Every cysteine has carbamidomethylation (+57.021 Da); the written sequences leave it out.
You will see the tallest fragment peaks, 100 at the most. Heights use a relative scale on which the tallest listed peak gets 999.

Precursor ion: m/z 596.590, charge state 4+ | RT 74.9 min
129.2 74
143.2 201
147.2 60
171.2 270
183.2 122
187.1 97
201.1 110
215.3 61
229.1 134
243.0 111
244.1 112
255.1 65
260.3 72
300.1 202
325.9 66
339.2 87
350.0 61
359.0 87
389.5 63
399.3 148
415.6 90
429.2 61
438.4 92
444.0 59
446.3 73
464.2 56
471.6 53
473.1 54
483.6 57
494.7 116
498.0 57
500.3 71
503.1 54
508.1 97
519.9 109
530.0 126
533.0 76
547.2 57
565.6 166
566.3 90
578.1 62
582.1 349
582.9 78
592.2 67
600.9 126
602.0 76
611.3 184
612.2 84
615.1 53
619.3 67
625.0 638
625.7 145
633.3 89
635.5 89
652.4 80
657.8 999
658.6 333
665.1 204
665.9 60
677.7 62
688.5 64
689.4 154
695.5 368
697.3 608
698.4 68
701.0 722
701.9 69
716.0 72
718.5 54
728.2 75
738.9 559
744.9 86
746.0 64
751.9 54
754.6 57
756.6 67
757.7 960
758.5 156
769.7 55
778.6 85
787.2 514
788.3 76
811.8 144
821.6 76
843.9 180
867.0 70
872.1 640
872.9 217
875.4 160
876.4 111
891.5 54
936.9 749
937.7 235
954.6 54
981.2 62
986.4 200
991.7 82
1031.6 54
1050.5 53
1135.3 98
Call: IGLEVEGIEDKAAALRPYVIAR
Certainty: tentative, 50%
Other contenders: IGLEVEGLEDKAAALRPYVIAR [tentative, 50%]
Annotated peaks for the first candidate: {"y6": 718.5, "y9++": 530.0, "y10++": 565.6, "y11++": 600.9, "y12++": 665.1, "y14++": 787.2, "y15++": 843.9, "y16++": 872.1, "y16+++": 582.1, "y17++": 936.9, "y17+++": 625.0, "y18++": 986.4, "y18+++": 657.8, "y19++": 1050.5, "y19+++": 701.0, "y20+++": 738.9, "y21+++": 757.7, "b2": 171.2, "y2-NH3": 229.1}

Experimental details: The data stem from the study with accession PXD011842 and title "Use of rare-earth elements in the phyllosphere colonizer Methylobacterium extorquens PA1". Origin (species): Methylorubrum extorquens PA1. The sample: strain: PA1; material: bacterial cells. Protease: trypsin. The spectra come from Orbitrap Fusion, and fragmentation was by HCD. Low-resolution MS/MS; allow 0.5 m/z on fragment masses.